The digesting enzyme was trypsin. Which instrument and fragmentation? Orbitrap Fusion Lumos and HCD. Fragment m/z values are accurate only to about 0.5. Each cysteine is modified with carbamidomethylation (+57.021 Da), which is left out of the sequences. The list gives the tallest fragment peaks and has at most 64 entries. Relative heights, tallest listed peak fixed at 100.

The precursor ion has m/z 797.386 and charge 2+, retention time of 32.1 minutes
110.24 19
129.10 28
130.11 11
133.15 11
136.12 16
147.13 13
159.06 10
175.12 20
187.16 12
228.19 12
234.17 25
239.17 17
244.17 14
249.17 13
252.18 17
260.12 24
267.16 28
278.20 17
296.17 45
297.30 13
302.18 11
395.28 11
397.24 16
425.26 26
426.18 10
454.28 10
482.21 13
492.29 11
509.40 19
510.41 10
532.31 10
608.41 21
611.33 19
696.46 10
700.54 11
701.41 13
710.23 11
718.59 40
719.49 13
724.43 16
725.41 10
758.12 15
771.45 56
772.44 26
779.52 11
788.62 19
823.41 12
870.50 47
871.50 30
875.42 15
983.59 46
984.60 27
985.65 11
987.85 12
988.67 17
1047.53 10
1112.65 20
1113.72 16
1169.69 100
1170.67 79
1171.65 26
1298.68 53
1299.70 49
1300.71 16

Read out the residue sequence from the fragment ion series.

Taking the precursor at m/z 797.386 with its charge of 2+, we get a neutral mass of 1592.757 Da.

y ladder as read from the C-terminus, with water plus a proton (19.018) as the base:
y1 175.12: +156.10 = R
y3 395.28: +220.16 = tentatively G + Y, order unknown
y4 509.40: +114.12 = N
y5 608.41: +99.01 = V
y6 771.45: +163.04 = Y
y7 870.50: +99.05 = V
y8 983.59: +113.09 = L/I
y9 1112.65: +129.06 = E
y10 1169.69: +57.04 = G
y11 1298.68: +128.99 = E
Whole peptide (MH+) minus the last y ion: 295.08 = residues not identified by this step

b ladder, starting at 1.007 for a proton, read from the N-terminus:
b2 159.06: +158.05 = tentatively A + S, or G + T, order unknown
b3 296.17: +137.11 = H
b4 425.26: +129.09 = E
b5 482.21: +56.95 = G
b6 611.33: +129.12 = E
b7 724.43: +113.10 = L/I
b8 823.41: +98.98 = V

Reading, N- to C-terminus: {158.05}HEGELVYVN{220.16}R (unresolved stretches are given as masses). Mass does not tell L from I, so L stands for either.

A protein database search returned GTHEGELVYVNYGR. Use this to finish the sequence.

- GT: calculated 158.069, observed 158.05
- YG: calculated 220.085, observed 220.16
Its calculated mass is 1592.758 Da, and the precursor gives 1592.757.

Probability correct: 99%
Identified fragments: 175.12 y1, 395.28 y3, 509.40 y4, 608.41 y5, 771.45 y6, 870.50 y7, 983.59 y8, 1112.65 y9, 1169.69 y10, 1298.68 y11, 718.59 y12^2, 159.06 b2, 296.17 b3, 425.26 b4, 482.21 b5, 611.33 b6, 724.43 b7, 823.41 b8, 278.20 b3-H2O, 397.24 a4, 454.28 a5, 492.29 y4-NH3 or y8^2, 788.62 prec-H2O^2, 110.24 immonium H, 136.12 immonium Y, 426.18 b4 13C, 772.44 y6 13C, 871.50 y7 13C, 984.60 y8 13C, 1113.72 y9 13C, 1170.67 y10 13C, 1299.70 y11 13C